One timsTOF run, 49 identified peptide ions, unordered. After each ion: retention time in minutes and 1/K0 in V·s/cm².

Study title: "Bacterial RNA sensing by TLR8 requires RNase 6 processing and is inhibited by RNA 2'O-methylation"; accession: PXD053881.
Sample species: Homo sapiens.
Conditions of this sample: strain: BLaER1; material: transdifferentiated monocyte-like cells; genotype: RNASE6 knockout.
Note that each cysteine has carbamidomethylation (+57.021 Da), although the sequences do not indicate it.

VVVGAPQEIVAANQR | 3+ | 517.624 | 45.9 min | 0.822
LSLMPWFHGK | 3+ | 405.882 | 70.6 min | 0.743
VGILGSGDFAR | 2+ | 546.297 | 52.3 min | 0.875
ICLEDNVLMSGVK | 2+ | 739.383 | 68.5 min | 1.008
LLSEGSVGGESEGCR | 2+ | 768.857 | 23.5 min | 0.984
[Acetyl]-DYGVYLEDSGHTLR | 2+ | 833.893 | 59.4 min | 1.110
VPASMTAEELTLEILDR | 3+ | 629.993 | 88.2 min | 0.891
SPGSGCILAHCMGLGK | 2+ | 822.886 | 44.8 min | 1.100
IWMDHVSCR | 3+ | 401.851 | 26.3 min | 0.725
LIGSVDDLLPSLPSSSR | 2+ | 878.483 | 82.3 min | 1.095
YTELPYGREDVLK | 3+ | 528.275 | 45.1 min | 0.824
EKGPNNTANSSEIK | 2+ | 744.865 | 6.4 min | 0.972
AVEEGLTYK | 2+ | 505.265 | 20.6 min | 0.834
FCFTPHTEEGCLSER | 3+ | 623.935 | 43.9 min | 0.835
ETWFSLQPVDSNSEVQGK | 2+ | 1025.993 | 72.6 min | 1.166
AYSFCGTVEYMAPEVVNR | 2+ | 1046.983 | 74.9 min | 1.174
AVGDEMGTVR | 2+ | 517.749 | 17.7 min | 0.831
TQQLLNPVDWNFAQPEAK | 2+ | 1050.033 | 81.1 min | 1.198
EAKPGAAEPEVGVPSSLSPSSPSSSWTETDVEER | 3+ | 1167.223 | 65.9 min | 1.053
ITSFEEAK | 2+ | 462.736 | 15.1 min | 0.815
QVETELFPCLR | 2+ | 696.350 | 68.7 min | 0.964
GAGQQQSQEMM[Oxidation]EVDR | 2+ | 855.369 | 15.9 min | 1.025
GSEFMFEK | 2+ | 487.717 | 39.5 min | 0.788
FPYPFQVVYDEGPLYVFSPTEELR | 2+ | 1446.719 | 94.5 min | 1.391
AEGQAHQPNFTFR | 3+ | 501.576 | 27.8 min | 0.787
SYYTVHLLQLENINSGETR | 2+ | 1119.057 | 69.7 min | 1.239
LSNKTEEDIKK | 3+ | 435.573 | 5.8 min | 0.732
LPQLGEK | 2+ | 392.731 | 20.3 min | 0.731
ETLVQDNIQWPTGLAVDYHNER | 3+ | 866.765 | 76.0 min | 1.040
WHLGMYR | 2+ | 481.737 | 35.2 min | 0.818
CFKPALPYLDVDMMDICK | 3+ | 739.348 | 84.3 min | 0.908
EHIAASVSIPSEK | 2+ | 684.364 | 30.4 min | 0.943
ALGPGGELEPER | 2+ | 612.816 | 31.4 min | 0.900
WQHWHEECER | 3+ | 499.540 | 11.1 min | 0.771
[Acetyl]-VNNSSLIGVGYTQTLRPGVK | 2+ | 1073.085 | 65.3 min | 1.368
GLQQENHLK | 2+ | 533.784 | 6.9 min | 0.874
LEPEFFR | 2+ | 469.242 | 50.8 min | 0.796
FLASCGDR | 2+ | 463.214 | 12.4 min | 0.805
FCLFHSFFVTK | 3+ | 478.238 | 77.3 min | 0.740
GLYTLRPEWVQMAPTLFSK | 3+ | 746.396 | 85.3 min | 0.907
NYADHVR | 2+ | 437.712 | 6.3 min | 0.784
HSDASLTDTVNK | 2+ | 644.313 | 10.1 min | 0.935
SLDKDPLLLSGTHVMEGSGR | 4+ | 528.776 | 54.9 min | 0.844
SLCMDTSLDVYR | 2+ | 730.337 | 61.1 min | 0.997
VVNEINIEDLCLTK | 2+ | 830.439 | 73.5 min | 1.076
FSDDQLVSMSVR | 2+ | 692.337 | 59.2 min | 0.951
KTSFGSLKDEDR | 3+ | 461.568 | 9.6 min | 0.790
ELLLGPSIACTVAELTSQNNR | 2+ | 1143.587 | 91.1 min | 1.241
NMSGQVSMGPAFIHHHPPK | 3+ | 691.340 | 29.5 min | 0.888